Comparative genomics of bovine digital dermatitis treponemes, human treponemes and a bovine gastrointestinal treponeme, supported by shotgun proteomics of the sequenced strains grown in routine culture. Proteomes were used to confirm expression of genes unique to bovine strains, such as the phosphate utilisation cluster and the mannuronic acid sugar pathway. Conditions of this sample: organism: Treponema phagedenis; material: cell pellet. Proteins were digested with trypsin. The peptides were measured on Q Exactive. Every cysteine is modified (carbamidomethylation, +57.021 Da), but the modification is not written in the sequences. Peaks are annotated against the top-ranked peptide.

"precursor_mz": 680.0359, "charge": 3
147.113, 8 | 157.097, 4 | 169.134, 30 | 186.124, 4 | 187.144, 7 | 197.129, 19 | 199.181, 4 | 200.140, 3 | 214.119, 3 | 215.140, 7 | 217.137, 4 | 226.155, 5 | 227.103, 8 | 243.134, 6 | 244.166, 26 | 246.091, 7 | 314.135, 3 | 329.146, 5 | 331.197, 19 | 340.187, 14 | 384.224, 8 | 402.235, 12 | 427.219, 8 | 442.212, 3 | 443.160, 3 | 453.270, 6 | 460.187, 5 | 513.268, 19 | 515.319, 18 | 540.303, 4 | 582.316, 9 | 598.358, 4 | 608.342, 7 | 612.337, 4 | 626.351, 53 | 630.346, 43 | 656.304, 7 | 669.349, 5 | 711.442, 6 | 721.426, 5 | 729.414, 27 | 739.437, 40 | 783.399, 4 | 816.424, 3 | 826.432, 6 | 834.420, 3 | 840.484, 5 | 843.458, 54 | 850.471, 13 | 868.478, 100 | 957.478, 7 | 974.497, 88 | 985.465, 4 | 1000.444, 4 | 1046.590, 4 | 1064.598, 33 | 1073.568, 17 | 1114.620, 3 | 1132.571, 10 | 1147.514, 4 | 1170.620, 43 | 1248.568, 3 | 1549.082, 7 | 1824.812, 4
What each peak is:
y1+	147.113
y2+	244.166
y3+	331.197
y4+	402.235
y5+	515.319
y6+	630.346
y7+	729.414
y8+	843.458
y9+	974.497
y10+	1073.568
y11+	1170.620
b2+	200.140
b4+	384.224
b5+	513.268
b6+	626.351
b7+	739.437
b8+	868.478
b10+	1064.598
y2-H2O+	226.155
y3-H2O++	157.097
y6-H2O+	612.337
y8-NH3+	826.432
y9-NH3+	957.478
b6-H2O+	608.342
b7-H2O+	721.426
b8-H2O+	850.471
b10-H2O+	1046.590
a6+	598.358
a7+	711.442
a8+	840.484
internal PV-CO	169.134
internal NV-CO	186.124
internal PV	197.129
internal NV	214.119
internal EL-CO	215.140
internal PE	227.103
internal EL	243.134
internal MN	246.091
internal SPE	314.135
internal NVD	329.146
internal PEL	340.187
internal SPEL	427.219
internal PVMN	442.212
internal PELL	453.270
internal MNVD	460.187
internal PELLE	582.316
internal PVMNVD	656.304
Hits:
#1 KASPELLEPVMNVDIASPK (secure, 99%)
Modifications: none | Chemical formula: C90H152N22O29S | Mass error: +2.1 ppm | Intensity explained: 92% | Bond coverage: 16 of 18 | From protein: Elongation factor G (fusA, A0A0B7GWM9) | Location: 598-616 | Precursor neutral mass: 2037.086 Da